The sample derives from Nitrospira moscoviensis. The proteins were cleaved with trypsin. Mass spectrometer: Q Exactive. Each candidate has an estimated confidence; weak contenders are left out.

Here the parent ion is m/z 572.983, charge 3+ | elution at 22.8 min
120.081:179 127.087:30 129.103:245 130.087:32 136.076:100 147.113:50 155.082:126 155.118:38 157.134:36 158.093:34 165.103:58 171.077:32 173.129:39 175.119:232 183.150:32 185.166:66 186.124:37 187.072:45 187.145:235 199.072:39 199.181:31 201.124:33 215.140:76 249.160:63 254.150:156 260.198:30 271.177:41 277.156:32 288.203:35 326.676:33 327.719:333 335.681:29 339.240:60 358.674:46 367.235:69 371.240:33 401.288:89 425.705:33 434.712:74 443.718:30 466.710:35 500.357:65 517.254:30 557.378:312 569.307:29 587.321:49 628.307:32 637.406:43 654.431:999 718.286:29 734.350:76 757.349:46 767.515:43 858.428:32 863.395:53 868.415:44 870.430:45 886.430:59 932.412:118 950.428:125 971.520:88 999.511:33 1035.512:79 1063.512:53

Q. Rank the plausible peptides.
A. TLRESM(+15.99)ESLPGVILR, firm

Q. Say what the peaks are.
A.
y1	175.119
y2	288.203
y3	401.288
y4	500.357
y5	557.378
y6	654.431
y6^2+	327.719
y7	767.515
b2	215.140
b3	371.240
b3^2+	186.124
b5	587.321
b6	734.350
b7	863.395
b8	950.428
b9	1063.512
y1-NH3	158.093
y2-NH3	271.177
y6-NH3	637.406
b5-H2O	569.307
b6-H2O^2+	358.674
b8-CH4SO	886.430
b8-H2O	932.412
b8-H2O^2+	466.710
b9-CH4SO	999.511
a2	187.145
a9	1035.512
PG-CO internal	127.087
PG internal	155.082
SL-CO internal	173.129
SL internal	201.124
PGV internal	254.150
LPGV internal	367.235

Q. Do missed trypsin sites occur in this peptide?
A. The number of missed sites is 1: after R3.

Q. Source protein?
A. Putative TonB-dependent receptor (NITMOv2_0554, A0A0K2G7T3), residues 155 to 169.

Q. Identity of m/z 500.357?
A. m/z 500.357 is assigned as y4, that is, the last 4 residues (VILR), charge 1+.

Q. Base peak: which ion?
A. m/z 654.431 represents y6, namely the last 6 residues (PGVILR), charge 1+.